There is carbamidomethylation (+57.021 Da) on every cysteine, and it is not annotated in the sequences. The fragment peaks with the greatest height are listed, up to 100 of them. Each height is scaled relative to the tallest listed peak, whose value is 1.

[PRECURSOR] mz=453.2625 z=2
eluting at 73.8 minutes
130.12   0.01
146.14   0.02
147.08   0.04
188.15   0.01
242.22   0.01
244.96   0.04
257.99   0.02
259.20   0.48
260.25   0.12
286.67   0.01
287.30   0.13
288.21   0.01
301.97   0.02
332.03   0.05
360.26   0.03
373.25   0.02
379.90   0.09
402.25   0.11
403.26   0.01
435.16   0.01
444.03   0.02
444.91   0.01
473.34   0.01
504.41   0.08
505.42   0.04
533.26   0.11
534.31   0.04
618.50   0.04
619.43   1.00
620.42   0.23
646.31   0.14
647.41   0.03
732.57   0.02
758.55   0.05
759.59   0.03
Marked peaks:
- y5, 619.43
- a2, 259.20
- y5 M+1, 620.42
- b5, 646.31
- b2, 287.30
- b3, 402.25
- b4, 533.26
- y4, 504.41
- y1, 147.08
- a5, 618.50
- b4 M+1, 534.31
- b5 M+1, 647.41
- b3 M+1, 403.26
Sequence: [+26.0157]-FLDMIIK
Certainty: 80%
Precursor neutral mass: 904.510 Da

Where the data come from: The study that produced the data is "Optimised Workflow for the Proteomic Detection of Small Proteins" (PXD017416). Derived from Bacillus subtilis subsp. subtilis str. 168. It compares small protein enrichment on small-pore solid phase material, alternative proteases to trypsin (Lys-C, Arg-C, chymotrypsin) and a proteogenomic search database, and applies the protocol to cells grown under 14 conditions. Conditions of this sample: strain: 168 trp+; material: cells (intracellular proteins); extract: Lys-C digest; method: LTQ Orbitrap Elite, CID. The digest was prepared with trypsin. Acquired with CID fragmentation. Fragment masses are of low resolution, good to about 0.5 m/z.